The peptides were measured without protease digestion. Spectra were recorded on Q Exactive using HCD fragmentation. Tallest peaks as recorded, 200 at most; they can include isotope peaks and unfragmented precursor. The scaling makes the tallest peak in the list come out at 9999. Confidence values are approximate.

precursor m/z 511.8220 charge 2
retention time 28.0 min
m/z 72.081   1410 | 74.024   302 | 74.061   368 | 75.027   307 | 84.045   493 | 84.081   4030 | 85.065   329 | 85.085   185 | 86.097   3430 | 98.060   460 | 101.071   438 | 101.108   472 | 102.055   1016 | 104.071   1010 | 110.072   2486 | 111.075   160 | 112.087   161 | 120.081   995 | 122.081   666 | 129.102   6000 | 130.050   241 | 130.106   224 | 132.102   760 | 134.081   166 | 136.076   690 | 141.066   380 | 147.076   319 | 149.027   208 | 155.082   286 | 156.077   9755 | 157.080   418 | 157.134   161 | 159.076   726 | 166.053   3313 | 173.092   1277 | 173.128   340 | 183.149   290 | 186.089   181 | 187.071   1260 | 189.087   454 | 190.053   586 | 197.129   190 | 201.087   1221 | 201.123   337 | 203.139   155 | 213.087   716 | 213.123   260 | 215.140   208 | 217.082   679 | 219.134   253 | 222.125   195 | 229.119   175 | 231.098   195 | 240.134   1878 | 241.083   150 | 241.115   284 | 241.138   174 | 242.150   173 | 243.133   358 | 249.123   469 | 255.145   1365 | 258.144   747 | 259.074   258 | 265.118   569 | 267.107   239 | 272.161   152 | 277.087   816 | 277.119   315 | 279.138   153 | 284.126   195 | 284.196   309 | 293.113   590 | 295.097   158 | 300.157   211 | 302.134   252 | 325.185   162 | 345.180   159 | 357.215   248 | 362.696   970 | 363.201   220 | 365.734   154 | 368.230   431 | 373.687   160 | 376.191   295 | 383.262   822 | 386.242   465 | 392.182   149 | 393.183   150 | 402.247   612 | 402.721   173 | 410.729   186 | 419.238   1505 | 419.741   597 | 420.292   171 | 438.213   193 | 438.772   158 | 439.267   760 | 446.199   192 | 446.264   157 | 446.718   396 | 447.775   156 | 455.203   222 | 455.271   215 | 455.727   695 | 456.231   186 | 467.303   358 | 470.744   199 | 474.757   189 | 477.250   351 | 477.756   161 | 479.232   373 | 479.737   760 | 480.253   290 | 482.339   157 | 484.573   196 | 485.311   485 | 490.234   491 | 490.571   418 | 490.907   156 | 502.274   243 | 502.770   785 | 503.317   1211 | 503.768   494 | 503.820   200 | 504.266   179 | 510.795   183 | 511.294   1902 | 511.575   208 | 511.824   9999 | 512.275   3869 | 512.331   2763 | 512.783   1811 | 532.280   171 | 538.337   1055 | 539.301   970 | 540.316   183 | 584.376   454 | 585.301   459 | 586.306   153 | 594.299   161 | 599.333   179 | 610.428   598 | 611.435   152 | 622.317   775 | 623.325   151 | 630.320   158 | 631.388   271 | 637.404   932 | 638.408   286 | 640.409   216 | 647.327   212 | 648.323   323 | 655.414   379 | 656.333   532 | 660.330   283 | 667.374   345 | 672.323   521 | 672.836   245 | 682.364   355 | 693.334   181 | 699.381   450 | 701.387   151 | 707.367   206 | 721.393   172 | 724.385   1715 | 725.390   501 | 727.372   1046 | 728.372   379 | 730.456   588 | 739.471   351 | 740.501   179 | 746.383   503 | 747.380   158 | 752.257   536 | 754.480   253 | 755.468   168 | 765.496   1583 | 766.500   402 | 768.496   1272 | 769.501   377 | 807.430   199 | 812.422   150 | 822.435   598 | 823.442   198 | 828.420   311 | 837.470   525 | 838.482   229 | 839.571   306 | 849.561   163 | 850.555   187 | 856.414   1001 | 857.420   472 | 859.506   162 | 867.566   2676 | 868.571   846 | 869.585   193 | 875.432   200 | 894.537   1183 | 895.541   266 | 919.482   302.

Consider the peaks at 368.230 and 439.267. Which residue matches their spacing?
For a gap of 71.037, the match is alanine (A), with residue mass 71.037.

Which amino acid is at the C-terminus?
H (histidine).

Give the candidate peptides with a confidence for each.
1. KEKVVALVH [almost certain, 99%]

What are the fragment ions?
511.82 is parent 2+, 156.08 is y1, 84.08 is immonium K-NH3, 86.10 is immonium L/I, 512.33 is parent 2+ isotope, 867.57 is b8, 110.07 is immonium H, 240.13 is b2-H2O, 765.50 is y7, 72.08 is immonium V, 255.15 is y2, 768.50 is b7, 894.54 is y8, 538.34 is y5, 102.06 is immonium E, 637.40 is y6, 868.57 is b8 isotope, 383.26 is int VVAL, 439.27 is y4, 258.14 is b2, 84.05 is immonium E-H2O, 485.31 is b4, 101.11 is a1, 386.24 is b3, 584.38 is b5, 368.23 is y3, 157.08 is y1 isotope, 766.50 is y7 isotope, 655.41 is b6, 769.50 is b7 isotope, 467.30 is b4-H2O, 284.20 is int VAL, 839.57 is a8, 638.41 is y6 isotope, 241.12 is b2-NH3, 895.54 is y8 isotope, 357.22 is int EKV, 85.09 is immonium K-NH3 isotope, 740.50 is a7, 241.14 is b2-H2O isotope, 849.56 is b8-H2O, 111.08 is immonium H isotope, 438.77 is y8-H2O 2+, 447.78 is y8 2+